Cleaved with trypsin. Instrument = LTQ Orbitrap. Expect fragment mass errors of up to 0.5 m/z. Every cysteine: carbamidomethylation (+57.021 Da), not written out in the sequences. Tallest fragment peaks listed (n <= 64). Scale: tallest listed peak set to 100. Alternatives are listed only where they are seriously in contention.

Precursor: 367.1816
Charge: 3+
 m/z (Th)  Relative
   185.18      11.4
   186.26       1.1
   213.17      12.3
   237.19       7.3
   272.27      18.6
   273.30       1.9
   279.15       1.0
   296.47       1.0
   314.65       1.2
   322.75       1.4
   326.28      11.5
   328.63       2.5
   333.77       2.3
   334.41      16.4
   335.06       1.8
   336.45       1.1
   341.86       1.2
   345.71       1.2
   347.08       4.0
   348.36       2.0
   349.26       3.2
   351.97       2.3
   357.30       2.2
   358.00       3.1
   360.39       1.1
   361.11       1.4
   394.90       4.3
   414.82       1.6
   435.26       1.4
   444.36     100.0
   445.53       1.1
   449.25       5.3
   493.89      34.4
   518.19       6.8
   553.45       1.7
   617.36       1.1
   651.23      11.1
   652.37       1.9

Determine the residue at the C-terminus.
Arginine, i.e. R.

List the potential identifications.
IVVHPDS[Phospho]PR (prob. 0.99)

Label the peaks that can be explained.
* 272.27 = y2
* 651.23 = y5
* 326.28 = y5(2+)
* 394.90 = y6(2+)
* 444.36 = y7(2+)
* 493.89 = y8(2+)
* 213.17 = b2
* 449.25 = b4
* 185.18 = a2
* 652.37 = y5+i

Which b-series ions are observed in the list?
b2 and b4.

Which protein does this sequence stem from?
ATP-dependent 6-phosphofructokinase 1 (PFK1, Q9M0F9), residues 65 to 73 (shared; other genes: 2).